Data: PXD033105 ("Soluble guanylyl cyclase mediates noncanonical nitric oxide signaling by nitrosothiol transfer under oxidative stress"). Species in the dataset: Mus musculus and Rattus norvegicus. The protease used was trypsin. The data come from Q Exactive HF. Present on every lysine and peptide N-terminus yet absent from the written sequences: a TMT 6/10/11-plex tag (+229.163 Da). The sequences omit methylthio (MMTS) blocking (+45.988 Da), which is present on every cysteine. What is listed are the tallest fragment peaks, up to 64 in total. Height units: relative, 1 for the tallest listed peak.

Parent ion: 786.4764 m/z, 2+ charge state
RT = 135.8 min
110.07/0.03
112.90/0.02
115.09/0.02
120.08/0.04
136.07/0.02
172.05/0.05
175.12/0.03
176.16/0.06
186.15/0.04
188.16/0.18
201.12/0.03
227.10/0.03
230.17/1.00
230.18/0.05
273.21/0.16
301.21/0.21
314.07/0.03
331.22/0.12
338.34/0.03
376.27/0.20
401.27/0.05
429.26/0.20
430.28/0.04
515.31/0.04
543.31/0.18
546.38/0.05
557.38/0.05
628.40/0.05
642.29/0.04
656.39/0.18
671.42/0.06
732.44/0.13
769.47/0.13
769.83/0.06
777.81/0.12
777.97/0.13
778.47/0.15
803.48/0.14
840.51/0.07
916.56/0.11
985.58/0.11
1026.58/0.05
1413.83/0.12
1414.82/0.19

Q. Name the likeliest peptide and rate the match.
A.
* AQNLIAGEGLK, probability 99%

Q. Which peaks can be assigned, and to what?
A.
  230.17 intact tag
  273.21 a(1)
  301.21 b(1)
  376.27 y(1)
  401.27 a(2)
  429.26 b(2)
  515.31 a(3)
  543.31 b(3)
  546.38 y(3)
  628.40 a(4)
  656.39 b(4)
  732.44 y(5)
  769.47 b(5)
  777.97 precursor-NH3 2+
  778.47 precursor-NH3 2+ M+1
  803.48 y(6)
  840.51 b(6)
  916.56 y(7)
  1026.58 b(8)

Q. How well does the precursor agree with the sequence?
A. Theoretical m/z 786.4797; mass error -4.2 ppm.

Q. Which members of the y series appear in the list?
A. y1, y3, y5, y6 and y7.